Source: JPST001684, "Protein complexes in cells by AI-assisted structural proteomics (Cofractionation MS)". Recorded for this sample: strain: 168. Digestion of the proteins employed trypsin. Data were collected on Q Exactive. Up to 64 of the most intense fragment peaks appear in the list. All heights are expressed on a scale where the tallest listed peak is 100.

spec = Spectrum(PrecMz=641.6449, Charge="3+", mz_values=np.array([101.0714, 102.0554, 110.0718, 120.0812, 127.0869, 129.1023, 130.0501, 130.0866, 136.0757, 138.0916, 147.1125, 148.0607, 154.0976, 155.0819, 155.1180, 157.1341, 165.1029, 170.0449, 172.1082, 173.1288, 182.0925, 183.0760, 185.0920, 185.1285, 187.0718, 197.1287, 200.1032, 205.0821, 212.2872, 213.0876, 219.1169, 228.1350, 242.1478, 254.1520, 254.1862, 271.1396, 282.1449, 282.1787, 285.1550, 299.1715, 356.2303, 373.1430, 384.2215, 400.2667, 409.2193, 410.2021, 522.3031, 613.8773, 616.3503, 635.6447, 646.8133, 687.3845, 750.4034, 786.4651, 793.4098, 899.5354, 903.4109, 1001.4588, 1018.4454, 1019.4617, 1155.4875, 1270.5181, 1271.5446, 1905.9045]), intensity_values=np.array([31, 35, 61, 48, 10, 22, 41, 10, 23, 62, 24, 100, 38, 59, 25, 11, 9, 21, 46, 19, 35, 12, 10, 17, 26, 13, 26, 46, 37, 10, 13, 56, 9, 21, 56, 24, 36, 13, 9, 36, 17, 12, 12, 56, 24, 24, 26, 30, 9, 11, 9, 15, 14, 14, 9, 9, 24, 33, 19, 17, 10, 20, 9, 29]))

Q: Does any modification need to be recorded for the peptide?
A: None.

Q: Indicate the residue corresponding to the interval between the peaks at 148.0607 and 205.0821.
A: The interval measures 57.0214 and matches glycine (G), residue mass 57.0215.

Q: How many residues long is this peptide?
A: Peptide length = 17 residues.

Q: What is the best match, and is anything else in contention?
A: QAVQILDHDIRGEQDGE 99%

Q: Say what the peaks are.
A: [(148.0607, "y1"), (110.0718, "immonium H"), (228.1350, "internal VQ"), (205.0821, "y2"), (172.1082, "a2"), (130.0501, "y1-18"), (282.1449, "b3-17"), (299.1715, "b3"), (102.0554, "immonium E"), (182.0925, "b2-18"), (101.0714, "a1"), (187.0718, "y2-18"), (522.3031, "b5-18"), (200.1032, "b2"), (903.4109, "y8"), (410.2021, "b4-17"), (409.2193, "b4-18"), (1018.4454, "y9"), (183.0760, "b2-17"), (635.6447, "prec-18(3+)"), (242.1478, "internal QI"), (793.4098, "b14-18(2+)")]

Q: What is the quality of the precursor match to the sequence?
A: The theoretical value, m/z 641.6449, yields a relative error of -0.1 ppm.

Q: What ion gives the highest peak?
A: For m/z 148.0607, the assignment is y1: the last residue (E), charge 1+.